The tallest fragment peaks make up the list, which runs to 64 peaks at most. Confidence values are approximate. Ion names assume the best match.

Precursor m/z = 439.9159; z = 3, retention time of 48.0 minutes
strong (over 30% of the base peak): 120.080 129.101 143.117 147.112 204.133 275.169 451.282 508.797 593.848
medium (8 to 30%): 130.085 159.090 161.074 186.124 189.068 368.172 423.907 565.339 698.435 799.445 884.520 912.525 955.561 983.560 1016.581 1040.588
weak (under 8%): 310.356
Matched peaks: [(120.080, "imm. F"), (129.101, "y1-H2O"), (130.085, "y1-NH3"), (147.112, "y1"), (161.074, "a2"), (186.124, "y2-H2O"), (189.068, "b2"), (204.133, "y2"), (275.169, "y3"), (451.282, "y8++"), (508.797, "y9++"), (565.339, "y10++"), (593.848, "y11++"), (884.520, "y8-NH3"), (1016.581, "y9")]
Leading candidate: MGIDFRPLIAGK, very high, 99%
Modified residues: none | Error: -1.2 ppm | Matched intensity: 77% | Bond coverage: 7 of 11 | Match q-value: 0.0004 | Protein: Conserved oligomeric Golgi complex subunit 8 (cogc-8, O44502) | Location: 324-335 | Observed mass: 1316.726 Da

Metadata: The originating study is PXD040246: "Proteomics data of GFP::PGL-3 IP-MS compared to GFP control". Species: Caenorhabditis elegans. Sample details: material: embryos; treatment: heat stress (26 °C); extract: GFP-Trap immunoprecipitation. Protein cleavage by trypsin. Instrument used: Orbitrap Exploris 480. Fragmentation used: HCD.